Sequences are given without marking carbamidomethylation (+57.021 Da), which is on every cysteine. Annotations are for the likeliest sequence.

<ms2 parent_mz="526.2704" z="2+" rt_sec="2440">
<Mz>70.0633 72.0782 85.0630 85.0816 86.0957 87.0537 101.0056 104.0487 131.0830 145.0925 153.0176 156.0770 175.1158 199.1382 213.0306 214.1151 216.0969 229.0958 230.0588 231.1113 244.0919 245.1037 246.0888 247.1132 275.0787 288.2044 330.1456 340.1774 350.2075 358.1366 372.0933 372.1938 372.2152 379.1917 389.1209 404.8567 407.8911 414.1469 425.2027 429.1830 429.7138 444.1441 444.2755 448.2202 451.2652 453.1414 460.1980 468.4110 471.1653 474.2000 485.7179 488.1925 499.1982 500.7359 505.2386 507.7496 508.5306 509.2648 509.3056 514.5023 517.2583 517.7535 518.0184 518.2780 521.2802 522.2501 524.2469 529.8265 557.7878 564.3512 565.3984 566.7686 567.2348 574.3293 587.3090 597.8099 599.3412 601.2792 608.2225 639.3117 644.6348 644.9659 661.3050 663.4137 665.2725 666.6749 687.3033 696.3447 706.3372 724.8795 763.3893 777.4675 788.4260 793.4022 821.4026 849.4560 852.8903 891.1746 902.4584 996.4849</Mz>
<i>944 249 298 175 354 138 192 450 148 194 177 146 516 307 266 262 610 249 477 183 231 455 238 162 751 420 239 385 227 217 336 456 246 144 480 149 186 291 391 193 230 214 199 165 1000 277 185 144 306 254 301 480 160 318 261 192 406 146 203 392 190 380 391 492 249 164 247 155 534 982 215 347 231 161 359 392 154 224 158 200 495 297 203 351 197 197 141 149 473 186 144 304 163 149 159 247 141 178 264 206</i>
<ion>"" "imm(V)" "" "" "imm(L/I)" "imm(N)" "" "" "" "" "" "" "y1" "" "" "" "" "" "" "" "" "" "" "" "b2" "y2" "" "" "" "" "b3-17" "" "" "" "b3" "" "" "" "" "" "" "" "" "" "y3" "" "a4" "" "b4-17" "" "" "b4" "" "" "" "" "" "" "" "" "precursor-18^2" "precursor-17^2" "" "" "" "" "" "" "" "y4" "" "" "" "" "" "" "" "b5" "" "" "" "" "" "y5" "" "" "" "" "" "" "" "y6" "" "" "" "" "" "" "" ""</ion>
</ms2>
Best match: CNNVLYLR
How sure: near certain, 99%
Not ruled out: n/a
PTMs: only the fixed ones | Cleavages seen: 6 of 7 | Protein: Sm protein F (L484_024441, W9SLN6) | Protein positions: 88-95 | Measured neutral mass: 1050.526 Da

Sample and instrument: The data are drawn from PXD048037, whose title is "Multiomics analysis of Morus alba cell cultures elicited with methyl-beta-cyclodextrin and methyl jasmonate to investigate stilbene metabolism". Sample origin: Morus alba. Conditions of this sample: material: suspension culture cells; extract: total protein, phenol extraction, tryptic digest. The protease here was trypsin. MS/MS on 6550 iFunnel Q-TOF LC/MS, fragmentation by CID.